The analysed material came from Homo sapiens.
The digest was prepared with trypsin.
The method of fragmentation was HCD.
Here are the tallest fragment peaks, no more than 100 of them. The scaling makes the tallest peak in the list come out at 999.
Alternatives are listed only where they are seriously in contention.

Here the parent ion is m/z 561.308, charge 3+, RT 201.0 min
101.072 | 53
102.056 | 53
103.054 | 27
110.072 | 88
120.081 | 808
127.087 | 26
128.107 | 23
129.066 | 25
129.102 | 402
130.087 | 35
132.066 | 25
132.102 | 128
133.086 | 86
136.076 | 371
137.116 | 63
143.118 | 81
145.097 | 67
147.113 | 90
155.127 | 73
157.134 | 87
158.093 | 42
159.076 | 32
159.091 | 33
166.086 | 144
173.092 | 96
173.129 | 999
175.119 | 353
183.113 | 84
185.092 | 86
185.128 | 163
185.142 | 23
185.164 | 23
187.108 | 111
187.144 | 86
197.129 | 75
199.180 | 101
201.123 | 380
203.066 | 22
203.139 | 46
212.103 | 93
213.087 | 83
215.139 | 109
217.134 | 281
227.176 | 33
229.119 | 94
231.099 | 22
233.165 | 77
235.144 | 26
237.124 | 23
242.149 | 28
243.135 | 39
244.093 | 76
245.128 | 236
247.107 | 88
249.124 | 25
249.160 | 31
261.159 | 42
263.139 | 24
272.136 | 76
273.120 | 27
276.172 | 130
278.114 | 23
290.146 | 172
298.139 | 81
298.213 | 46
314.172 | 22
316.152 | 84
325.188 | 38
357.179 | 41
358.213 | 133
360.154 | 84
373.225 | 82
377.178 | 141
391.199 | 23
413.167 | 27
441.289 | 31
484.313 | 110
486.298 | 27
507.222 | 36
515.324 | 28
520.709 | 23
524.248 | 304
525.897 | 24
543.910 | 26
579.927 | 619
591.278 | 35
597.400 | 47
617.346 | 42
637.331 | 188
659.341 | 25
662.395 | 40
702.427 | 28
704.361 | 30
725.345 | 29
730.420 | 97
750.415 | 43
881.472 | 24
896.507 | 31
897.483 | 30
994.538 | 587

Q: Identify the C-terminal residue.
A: Arginine [R].

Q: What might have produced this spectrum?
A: SLDPFKPFIIFSN[+0.9840]R, 0.99

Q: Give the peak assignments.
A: 120.081 (imm. F) | 158.093 (y1-NH3) | 173.129 (a2) | 175.119 (y1) | 183.113 (b2-H2O) | 185.092 (int DP-CO) | 199.180 (int II-CO) | 201.123 (b2) | 203.066 (int SN[+0.9840]) | 213.087 (int DP) | 217.134 (int PF-CO) | 227.176 (int II) | 229.119 (int LD) | 233.165 (int FI-CO) | 245.128 (int PF) | 261.159 (int FI) | 272.136 (y2-H2O) | 273.120 (y2-NH3) | 276.172 (int FK) | 290.146 (y2) | 298.139 (b3-H2O) | 316.152 (b3) | 358.213 (int PFI) | 360.154 (y3-NH3) | 373.225 (int PFK) | 377.178 (y3) | 507.222 (y4-NH3) | 524.248 (y4) | 617.346 (int PFKPF) | 637.331 (y5) | 750.415 (y6) | 897.483 (y7) | 994.538 (y8)

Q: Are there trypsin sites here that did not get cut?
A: No.

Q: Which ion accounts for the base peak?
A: The ion observed at m/z 173.129 is a2. It represents the first 2 residues (SL), charge 1+, minus CO.

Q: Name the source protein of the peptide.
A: Prolow-density lipoprotein receptor-related protein 1 (LRP1, Q07954), residues 1263 to 1276.